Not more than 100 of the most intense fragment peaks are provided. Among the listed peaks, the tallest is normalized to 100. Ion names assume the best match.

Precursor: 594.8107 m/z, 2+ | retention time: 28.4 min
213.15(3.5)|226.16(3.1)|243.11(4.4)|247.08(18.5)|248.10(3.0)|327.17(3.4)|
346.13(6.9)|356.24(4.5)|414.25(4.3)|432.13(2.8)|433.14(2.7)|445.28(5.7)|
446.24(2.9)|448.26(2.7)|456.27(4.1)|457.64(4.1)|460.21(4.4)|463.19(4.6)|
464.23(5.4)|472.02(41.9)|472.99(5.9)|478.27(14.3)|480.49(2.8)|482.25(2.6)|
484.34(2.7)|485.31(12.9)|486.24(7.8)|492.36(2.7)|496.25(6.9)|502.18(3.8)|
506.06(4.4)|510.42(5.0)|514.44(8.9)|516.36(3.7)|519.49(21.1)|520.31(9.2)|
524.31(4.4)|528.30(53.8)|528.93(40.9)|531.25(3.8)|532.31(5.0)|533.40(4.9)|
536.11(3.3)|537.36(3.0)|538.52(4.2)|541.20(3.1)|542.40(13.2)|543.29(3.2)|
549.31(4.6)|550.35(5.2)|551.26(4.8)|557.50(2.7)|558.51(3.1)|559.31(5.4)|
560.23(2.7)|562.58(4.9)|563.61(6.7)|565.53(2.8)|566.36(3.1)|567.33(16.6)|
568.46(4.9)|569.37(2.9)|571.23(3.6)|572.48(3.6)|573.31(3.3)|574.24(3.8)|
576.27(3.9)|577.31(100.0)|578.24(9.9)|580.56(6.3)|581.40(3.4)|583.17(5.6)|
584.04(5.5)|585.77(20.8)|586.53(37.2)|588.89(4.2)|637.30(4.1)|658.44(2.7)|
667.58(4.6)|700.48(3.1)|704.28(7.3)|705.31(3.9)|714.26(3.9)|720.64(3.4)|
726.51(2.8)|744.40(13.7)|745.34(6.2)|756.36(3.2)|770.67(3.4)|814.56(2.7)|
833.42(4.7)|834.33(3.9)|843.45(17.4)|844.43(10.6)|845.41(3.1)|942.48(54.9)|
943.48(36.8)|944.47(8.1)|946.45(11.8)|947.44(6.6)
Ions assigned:
b2-NH3: 226.16
b2: 243.11
y2: 247.08
y3: 346.13
b3: 356.24
y4: 445.28
b9++: 472.02
b4: 485.31
b10++: 528.30
y5: 532.31
p-H2O++: 585.77
b7: 744.40
b7 13C: 745.34
y8: 833.42
b8: 843.45
b8 13C: 844.43
b9: 942.48
b9 13C: 943.48
y9: 946.45
y9 13C: 947.44
Assignment: NKIEDGSVVLD (confidence 0.99)
Modifications: none
Error: +2.9 ppm
Share of listed intensity explained: 38%
Bonds covered: 8 of 10
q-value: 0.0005
Neutral mass: 1187.607 Da
Termini: one end was not made by the enzyme

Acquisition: Sample conditions: run type: standard; material: synthetic tryptic peptide pool. The mass spectrometer used was Orbitrap Fusion ETD, with CID as the fragmentation method. MS2 resolution: low (0.5 m/z tolerance). Origin: chemical peptide synthesis.